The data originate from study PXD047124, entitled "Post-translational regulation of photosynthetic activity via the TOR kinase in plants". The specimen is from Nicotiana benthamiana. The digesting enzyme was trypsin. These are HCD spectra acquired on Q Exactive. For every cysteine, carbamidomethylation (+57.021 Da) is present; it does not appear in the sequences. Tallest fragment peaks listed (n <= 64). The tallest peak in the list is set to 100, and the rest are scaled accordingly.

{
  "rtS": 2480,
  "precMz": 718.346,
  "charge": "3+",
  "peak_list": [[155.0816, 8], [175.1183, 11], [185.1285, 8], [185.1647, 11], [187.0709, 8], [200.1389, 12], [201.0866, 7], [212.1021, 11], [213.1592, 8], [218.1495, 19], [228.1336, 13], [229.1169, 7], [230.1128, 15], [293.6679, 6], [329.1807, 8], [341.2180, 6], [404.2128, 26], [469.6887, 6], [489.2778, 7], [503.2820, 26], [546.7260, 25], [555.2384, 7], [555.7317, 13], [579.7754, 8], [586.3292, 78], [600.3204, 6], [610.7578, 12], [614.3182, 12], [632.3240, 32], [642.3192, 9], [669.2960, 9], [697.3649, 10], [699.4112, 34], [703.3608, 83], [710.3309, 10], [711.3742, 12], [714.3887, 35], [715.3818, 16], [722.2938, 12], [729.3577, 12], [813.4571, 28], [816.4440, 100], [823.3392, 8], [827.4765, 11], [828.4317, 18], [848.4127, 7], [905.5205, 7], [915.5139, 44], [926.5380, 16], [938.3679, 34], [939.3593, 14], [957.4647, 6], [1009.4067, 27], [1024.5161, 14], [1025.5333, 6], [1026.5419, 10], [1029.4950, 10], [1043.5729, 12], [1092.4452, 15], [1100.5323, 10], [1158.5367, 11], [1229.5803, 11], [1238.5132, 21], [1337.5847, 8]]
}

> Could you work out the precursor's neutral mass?
2152.016 Da [(m/z − 1.00728) × 3].

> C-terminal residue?
K (lysine).

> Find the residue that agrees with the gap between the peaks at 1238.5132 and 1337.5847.
The residue mass of valine (V) is 99.0684, which matches the gap of 99.0715.

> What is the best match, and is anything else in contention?
LPM(ox)FGCTDATQVLAEVGEAK (0.98)

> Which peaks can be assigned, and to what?
816.4440 is y8 | 703.3608 is y7 | 915.5139 is y9 | 938.3679 is b8 | 632.3240 is y6 | 1009.4067 is b9 | 503.2820 is y5 | 404.2128 is y4 | 1238.5132 is b11 | 218.1495 is y2 | 1092.4452 is b10-H2O | 230.1128 is int(TQ) | 228.1336 is int(QV) | 614.3182 is y6-H2O | 200.1389 is y2-H2O | 722.2938 is b6 | 1043.5729 is y10 | 212.1021 is int(TQ-H2O) | 185.1647 is int(VL-CO) | 1026.5419 is y10-NH3 | 213.1592 is int(VL) | 185.1285 is int(LA) | 823.3392 is b7 | 329.1807 is y3-H2O | 187.0709 is int(DA) | 1337.5847 is b12 | 229.1169 is int(EV) | 201.0866 is int(AE) | 341.2180 is int(QVL)

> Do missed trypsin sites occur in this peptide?
There are none.